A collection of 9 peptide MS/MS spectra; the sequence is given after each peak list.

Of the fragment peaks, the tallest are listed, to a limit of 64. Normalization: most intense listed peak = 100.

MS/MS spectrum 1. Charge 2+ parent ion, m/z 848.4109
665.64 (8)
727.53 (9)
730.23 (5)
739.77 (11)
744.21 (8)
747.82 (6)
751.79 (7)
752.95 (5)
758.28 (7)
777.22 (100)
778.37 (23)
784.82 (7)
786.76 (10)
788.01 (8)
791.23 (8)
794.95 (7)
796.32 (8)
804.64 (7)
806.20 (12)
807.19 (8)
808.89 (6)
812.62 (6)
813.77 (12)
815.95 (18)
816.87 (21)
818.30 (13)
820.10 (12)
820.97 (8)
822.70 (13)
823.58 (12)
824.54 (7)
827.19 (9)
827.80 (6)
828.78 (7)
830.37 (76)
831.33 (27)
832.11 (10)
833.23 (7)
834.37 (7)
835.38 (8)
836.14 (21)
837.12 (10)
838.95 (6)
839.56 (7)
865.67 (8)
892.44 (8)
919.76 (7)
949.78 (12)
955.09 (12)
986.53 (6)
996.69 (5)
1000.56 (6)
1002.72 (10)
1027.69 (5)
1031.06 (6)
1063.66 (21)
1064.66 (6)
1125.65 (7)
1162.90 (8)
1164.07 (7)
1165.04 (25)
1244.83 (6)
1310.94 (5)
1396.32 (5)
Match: EGSIFVNGNLQTNM(+15.99)R
Chance of being right: 0.90
Formula: C70H114N22O25S | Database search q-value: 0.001
Identified fragments:
- y9, 1063.66
- y8, 949.78
- y5, 665.64
- y10, 1162.90
- y10 iso1, 1164.07
- b8, 804.64
- y9 iso1, 1064.66

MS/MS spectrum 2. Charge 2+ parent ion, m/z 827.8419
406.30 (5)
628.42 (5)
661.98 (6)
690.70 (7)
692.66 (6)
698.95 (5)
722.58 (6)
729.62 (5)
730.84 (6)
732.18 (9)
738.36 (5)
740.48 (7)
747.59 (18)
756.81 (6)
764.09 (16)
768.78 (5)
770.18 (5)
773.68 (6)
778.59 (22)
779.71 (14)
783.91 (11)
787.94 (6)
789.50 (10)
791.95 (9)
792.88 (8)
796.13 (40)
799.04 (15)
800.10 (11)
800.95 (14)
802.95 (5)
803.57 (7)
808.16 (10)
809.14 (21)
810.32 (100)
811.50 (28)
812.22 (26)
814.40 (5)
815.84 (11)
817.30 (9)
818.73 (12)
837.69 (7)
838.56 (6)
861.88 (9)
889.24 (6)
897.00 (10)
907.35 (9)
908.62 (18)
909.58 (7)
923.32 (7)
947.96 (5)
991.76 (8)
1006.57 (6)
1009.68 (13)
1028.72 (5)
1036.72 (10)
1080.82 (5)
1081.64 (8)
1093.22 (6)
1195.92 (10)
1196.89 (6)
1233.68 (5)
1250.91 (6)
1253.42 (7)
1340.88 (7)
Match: EGESGDATAM(+15.99)EGVEEK
Chance of being right: 0.90
Formula: C64H103N17O32S | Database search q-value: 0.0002
Identified fragments:
- b8, 747.59
- y8, 908.62
- y9, 1009.68
- b9, 818.73
- y11, 1195.92
- y9-H2O, 991.76
- y6, 690.70
- y7, 837.69
- y8 iso1, 909.58
- y11 iso1, 1196.89
- b13, 1250.91
- y10, 1080.82
- b7-H2O, 628.42
- b8-H2O, 729.62

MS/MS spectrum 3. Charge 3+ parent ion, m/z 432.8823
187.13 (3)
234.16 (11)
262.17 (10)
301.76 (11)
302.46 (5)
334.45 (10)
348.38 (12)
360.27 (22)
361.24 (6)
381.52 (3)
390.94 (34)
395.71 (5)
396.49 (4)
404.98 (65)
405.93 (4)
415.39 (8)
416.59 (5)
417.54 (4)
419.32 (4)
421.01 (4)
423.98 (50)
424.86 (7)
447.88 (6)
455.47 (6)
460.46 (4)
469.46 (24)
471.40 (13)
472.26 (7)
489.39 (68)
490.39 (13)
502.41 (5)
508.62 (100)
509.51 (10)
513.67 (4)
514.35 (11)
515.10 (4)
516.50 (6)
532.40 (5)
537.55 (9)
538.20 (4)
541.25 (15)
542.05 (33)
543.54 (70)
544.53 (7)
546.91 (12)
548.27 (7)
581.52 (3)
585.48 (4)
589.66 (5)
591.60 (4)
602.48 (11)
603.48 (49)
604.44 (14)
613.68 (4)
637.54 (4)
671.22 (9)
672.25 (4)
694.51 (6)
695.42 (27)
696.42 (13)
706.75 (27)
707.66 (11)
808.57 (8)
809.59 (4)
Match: FRDEFLENAR
Chance of being right: 0.95
Formula: C57H85N17O18 | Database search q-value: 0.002 | Protein: Eukaryotic translation initiation factor 3 subunit E (SELMODRAFT_269977, D8TAX5)
Identified fragments:
- y4, 489.39
- b6++, 404.98
- b5, 695.42
- b7++, 469.46
- y3, 360.27
- y4 iso1, 490.39
- b5 iso1, 696.42
- y4-H2O, 471.40
- b5++, 348.38
- y5++, 301.76
- y5, 602.48
- b6, 808.57
- b4, 548.27
- y3 iso1, 361.24
- b6 iso1, 809.59
- b3, 419.32

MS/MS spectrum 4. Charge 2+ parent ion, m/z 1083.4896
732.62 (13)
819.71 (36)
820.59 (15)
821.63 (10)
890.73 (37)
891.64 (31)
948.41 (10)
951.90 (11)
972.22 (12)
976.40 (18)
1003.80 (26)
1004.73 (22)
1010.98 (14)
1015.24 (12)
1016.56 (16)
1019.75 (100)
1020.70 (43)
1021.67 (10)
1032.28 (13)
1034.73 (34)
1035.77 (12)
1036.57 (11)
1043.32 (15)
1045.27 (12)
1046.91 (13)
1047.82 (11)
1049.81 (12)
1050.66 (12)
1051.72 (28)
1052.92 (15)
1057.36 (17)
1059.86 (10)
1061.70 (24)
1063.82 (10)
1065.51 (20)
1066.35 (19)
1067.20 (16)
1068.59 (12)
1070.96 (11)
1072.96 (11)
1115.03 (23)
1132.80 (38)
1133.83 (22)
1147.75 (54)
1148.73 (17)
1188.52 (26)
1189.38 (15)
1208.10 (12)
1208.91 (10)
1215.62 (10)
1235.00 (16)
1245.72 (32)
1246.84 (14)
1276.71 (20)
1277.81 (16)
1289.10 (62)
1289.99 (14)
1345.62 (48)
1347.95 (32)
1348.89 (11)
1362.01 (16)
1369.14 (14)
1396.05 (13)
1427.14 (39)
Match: DVDAEM(+15.99)EDLIEASETANAVK
Chance of being right: 0.90
Formula: C88H144N22O39S | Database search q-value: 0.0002
Identified fragments:
- y10, 1019.75
- b10, 1147.75
- y10 iso1, 1020.70
- y11, 1132.80
- y9, 890.73
- y8, 819.71
- b9, 1034.73
- b12, 1347.95
- y12, 1245.72
- y11 iso1, 1133.83
- b11, 1276.71
- b10 iso1, 1148.73
- b11 iso1, 1277.81
- b9-H2O, 1016.56
- y8 iso1, 820.59
- y12 iso1, 1246.84
- y7, 732.62
- b9 iso1, 1035.77
- b12 iso1, 1348.89

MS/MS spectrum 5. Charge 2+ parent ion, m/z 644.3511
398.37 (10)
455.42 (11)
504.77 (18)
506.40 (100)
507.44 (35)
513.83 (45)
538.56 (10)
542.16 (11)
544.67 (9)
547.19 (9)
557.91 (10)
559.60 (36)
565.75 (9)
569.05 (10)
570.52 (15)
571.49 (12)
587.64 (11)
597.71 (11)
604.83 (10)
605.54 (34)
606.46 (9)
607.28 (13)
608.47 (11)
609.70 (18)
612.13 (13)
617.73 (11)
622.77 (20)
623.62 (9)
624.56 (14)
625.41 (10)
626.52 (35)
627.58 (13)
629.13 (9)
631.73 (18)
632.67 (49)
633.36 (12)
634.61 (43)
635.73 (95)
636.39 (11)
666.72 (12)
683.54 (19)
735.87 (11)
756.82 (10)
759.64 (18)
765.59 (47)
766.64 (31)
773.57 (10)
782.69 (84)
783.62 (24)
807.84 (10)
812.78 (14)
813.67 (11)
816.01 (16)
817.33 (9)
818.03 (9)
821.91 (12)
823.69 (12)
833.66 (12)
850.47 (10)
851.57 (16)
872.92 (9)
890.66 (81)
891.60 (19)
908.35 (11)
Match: GLNLGDIVPDFK
Chance of being right: 0.99
Formula: C59H94N14O18 | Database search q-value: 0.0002
Identified fragments:
- y4, 506.40
- prec-H2O++, 635.73
- b8, 782.69
- y8, 890.66
- b8-NH3, 765.59
- y10++, 559.60
- y4 iso1, 507.44
- y5, 605.54
- b8-NH3 iso1, 766.64
- b8 iso1, 783.62
- b7, 683.54
- y8 iso1, 891.60
- b6, 570.52
- y7, 833.66
- b5, 455.42
- b4, 398.37
- y5 iso1, 606.46

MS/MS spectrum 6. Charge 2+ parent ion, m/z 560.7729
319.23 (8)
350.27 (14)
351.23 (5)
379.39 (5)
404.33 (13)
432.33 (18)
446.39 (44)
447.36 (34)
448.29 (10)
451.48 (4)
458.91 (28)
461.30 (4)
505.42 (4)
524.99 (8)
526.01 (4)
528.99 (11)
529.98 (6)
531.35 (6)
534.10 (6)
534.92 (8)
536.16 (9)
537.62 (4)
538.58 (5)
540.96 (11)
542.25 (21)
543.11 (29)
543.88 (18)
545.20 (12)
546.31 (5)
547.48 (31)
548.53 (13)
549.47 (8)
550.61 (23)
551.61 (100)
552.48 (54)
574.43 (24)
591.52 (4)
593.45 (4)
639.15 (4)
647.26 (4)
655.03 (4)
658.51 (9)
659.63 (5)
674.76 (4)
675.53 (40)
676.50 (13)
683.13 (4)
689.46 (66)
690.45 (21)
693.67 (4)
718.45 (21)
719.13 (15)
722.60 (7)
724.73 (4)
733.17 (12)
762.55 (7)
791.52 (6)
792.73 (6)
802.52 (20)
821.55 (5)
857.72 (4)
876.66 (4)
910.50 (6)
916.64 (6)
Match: GFNIDQPSSR
Chance of being right: 0.99
Formula: C47H73N15O17 | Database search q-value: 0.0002
Identified fragments:
- prec-H2O++, 551.61
- y6, 689.46
- y4, 446.39
- b6, 675.53
- b5, 547.48
- y8++, 458.91
- y5, 574.43
- y6 iso1, 690.45
- y7, 802.52
- b4, 432.33
- b6 iso1, 676.50
- a4, 404.33
- b5 iso1, 548.53
- b3, 319.23
- y8, 916.64

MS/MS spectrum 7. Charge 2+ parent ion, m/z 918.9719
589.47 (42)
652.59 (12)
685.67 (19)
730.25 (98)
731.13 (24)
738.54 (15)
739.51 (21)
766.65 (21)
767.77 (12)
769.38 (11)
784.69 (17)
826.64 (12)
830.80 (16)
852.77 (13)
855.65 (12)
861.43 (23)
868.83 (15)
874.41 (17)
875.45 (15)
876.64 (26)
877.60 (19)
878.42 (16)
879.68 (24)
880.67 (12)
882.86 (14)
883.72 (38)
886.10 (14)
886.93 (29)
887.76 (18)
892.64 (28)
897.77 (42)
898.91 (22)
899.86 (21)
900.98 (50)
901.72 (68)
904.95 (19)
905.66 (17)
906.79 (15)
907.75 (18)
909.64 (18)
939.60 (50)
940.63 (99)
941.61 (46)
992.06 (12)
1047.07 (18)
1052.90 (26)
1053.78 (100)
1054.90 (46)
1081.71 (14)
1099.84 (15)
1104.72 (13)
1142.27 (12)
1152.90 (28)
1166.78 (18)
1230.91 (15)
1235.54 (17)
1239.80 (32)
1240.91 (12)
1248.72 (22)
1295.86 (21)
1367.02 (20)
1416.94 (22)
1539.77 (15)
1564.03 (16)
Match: VQAADLSVIGM(+15.99)M(+15.99)PAFVR
Chance of being right: 0.99
Formula: C80H133N21O24S2 | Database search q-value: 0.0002
Identified fragments:
- y9, 1053.78
- y8, 940.63
- y9 iso1, 1054.90
- y8 iso1, 941.61
- b9, 897.77
- y5, 589.47
- y7, 883.72
- y11, 1239.80
- y10, 1152.90
- b9-H2O, 879.68
- b12, 1248.72
- b14, 1416.94
- b9 iso1, 898.91
- b8-H2O, 766.65
- b7, 685.67
- b8, 784.69
- b15, 1564.03
- b12-H2O, 1230.91
- b8-H2O iso1, 767.77
- y11 iso1, 1240.91

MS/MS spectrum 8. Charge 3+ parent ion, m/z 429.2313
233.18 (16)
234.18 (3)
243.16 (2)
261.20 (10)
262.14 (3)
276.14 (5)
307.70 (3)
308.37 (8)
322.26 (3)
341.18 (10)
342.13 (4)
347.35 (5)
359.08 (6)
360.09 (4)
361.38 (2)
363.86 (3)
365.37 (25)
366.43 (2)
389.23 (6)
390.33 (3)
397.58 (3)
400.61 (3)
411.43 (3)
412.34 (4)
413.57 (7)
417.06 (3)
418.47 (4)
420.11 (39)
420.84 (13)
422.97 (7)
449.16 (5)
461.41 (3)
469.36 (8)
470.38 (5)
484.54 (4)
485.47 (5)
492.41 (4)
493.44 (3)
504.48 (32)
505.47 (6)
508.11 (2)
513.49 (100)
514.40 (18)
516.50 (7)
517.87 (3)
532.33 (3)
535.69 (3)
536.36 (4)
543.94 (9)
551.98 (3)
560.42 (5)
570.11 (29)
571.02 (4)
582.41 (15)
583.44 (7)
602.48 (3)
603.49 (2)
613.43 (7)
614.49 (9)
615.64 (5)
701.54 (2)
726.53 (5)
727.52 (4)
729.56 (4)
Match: FLEAVIEEHAK
Chance of being right: 0.99
Formula: C59H92N14O18 | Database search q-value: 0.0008
Identified fragments:
- y9++, 513.49
- y9-H2O++, 504.48
- y10++, 570.11
- a2, 233.18
- b2, 261.20
- y5, 613.43
- b5, 560.42
- y6, 726.53
- b4, 461.41

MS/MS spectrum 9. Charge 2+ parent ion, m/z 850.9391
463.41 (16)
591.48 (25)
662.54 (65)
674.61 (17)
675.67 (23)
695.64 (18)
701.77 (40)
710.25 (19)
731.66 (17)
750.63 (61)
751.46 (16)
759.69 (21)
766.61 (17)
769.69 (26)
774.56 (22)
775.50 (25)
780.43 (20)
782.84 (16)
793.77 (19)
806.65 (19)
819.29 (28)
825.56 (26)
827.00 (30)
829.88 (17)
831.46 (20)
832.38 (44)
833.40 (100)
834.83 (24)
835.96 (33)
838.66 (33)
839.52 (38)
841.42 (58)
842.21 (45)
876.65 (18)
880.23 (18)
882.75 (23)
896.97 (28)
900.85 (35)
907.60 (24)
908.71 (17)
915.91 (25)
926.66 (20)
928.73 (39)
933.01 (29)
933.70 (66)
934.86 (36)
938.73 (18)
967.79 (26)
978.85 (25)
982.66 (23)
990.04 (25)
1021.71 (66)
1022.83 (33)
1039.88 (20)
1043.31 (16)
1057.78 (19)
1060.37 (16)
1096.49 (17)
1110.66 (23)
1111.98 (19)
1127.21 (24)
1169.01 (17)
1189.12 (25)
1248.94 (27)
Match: (-17.03)-QELVDSLGTIAQSGTAK
Chance of being right: 0.99
Formula: C72H121N19O28 | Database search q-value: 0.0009
Identified fragments:
- y10, 933.70
- b10-H2O, 1021.71
- y7, 662.54
- y10 iso1, 934.86
- b10-H2O iso1, 1022.83
- y13, 1248.94
- b8, 825.56
- y8, 775.50
- y6, 591.48
- b11, 1110.66
- b9, 926.66
- y9, 876.65
- y14++, 674.61
- y5, 463.41

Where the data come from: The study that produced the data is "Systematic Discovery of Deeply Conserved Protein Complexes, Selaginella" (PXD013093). The sample analysed here came from Selaginella moellendorffii. Native extract in Tris/NaCl/NP40 buffer; SEC or triple-column ion exchange (PolyWax, PolyWax, PolyCAT) HPLC fractionation; SP3 or ultrafiltration buffer exchange, reduction/alkylation, trypsin digest, C18 desalting; 75 min data-dependent LC-MS/MS on Orbitrap Fusion/Lumos. The protease used was trypsin. The spectra were recorded on Orbitrap Fusion Lumos. Fragments were measured at unit resolution, so match them within 0.5 m/z.